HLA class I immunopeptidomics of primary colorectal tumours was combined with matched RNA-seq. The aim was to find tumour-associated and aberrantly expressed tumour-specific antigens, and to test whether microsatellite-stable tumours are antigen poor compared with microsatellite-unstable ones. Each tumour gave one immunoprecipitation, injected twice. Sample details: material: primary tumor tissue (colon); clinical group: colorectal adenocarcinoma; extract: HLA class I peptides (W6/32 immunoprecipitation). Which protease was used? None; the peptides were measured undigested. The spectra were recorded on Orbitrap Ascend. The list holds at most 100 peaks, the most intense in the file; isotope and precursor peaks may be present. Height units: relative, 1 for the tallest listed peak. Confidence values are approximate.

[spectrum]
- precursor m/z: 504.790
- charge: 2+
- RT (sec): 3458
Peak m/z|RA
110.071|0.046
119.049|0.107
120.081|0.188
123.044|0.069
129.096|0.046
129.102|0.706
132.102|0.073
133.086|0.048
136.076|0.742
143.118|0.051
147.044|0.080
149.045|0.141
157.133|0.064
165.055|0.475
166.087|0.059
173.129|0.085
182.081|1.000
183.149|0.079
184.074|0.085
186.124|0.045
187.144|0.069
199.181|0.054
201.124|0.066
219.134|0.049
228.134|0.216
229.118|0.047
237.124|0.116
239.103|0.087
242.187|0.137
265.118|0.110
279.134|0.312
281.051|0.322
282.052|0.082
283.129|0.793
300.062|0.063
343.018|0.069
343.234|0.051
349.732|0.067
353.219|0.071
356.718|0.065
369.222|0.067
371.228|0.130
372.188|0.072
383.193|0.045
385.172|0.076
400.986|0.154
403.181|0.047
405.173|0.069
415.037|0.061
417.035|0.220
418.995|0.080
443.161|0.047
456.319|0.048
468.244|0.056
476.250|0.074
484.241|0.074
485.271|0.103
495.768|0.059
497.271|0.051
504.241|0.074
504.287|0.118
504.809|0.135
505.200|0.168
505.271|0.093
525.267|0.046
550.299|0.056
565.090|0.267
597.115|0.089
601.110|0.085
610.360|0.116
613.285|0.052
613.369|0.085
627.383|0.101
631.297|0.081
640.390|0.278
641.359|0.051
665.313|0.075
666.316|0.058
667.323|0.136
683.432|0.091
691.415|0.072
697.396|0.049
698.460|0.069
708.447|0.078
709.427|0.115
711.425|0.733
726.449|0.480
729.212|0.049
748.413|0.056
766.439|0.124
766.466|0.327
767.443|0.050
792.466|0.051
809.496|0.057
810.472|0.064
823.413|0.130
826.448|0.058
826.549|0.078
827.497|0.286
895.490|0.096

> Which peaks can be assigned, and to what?
imm Y	136.08
y1	182.08
b2	242.19
y2-H2O	265.12
y2	283.13
b3	343.23
internal GNVT	372.19
b4	456.32
b6-NH3	610.36
b6	627.38
a7	698.46
b7-H2O	708.45
b7-NH3	709.43
b7	726.45
b8-H2O	809.50
b8-NH3	810.47
b8	827.50
y8	895.49

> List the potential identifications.
IKTLGNVTY
How sure: 0.98